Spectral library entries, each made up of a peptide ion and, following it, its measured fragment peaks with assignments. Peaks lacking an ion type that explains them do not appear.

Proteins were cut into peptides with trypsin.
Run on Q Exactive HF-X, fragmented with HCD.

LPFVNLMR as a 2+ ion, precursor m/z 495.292
120.082=15 imm. F
158.095=2 y1-NH3
175.121=10 y1
183.152=22 a2
211.147=17 b2
217.137=39 int. PF-CO
219.152=8 int. FV-CO
245.132=31 int. PF
247.148=2 int. FV
289.137=2 y2-NH3
306.164=6 y2
344.201=7 int. PFV
358.216=5 b3
361.192=3 int. FVN
419.250=7 y3
430.237=2 y7-NH3^2+
438.747=100 y7^2+
457.284=1 b4
458.244=2 int. PFVN
516.265=2 y4-NH3
533.293=41 y4
571.332=2 b5
632.363=70 y5
762.412=2 y6-NH3
779.433=94 y6
876.488=33 y7
Certainty: 99%

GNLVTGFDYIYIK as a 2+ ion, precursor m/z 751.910
120.083=17 imm. F
129.104=17 y1-H2O
130.088=14 y1-NH3
147.115=33 y1
172.074=89 b2
257.164=24 a3
260.200=16 y2
285.159=100 b3
423.267=27 y3
1018.537=24 y8
1119.587=52 y9
1218.651=11 y10
1219.663=13 y10 M+1
Certainty: 99%

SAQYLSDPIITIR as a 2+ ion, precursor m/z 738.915
101.073=59 imm. Q
131.083=13 a2
136.078=25 imm. Y
159.079=25 b2
175.122=13 y1
215.142=9 int. IT
249.164=15 int. YL-CO
264.139=9 int. QY-CO
277.159=15 int. YL
287.139=50 b3
292.133=20 int. QY
389.256=18 y3
422.207=9 a4
450.204=24 b4
650.876=11 y11-H2O^2+
712.481=100 y6
827.513=21 y7
914.545=71 y8
1027.629=44 y9
1190.693=38 y10
Certainty: 99%